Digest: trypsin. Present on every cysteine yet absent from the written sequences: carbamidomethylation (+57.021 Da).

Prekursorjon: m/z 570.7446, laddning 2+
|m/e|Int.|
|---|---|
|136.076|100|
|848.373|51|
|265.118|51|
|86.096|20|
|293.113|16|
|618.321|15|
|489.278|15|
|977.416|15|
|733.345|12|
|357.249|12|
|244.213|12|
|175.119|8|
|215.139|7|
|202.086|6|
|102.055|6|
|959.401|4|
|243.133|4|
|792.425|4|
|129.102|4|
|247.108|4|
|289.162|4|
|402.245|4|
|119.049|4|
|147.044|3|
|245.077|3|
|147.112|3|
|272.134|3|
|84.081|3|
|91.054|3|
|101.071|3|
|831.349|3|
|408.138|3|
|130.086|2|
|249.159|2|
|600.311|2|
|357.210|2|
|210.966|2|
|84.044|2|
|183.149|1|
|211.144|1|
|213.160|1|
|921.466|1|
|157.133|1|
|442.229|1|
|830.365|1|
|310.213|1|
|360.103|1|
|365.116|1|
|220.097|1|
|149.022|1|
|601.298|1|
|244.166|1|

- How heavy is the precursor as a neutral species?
  Take the m/z, subtract 1.00728, multiply what remains by 2, and you get 1139.475 Da.

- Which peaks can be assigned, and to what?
  175.119 -> y1 +R, 289.162 -> y2 +N, 402.245 -> y3 +L, 489.278 -> y4 +S, 618.321 -> y5 +E, 733.345 -> y6 +D, 848.373 -> y7 +D, 977.416 -> y8 +E, 293.113 -> b2 +YE, 408.138 -> b3 +D, 272.134 -> y2-NH3, 600.311 -> y5-H2O, 601.298 -> y5-NH3, 830.365 -> y7-H2O, 831.349 -> y7-NH3, 959.401 -> y8-H2O, 265.118 -> a2, 245.077 -> int(ED), 360.103 -> int(EDD), 84.044 -> imm(E-H2O), 86.096 -> imm(L/I), 102.055 -> imm(E), 136.076 -> imm(Y)

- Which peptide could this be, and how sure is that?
  YEDDESLNR
Conf.: 0.99

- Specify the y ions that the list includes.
  y1, y2, y3, y4, y5, y6, y7 and y8.

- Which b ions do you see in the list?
  b2 and b3.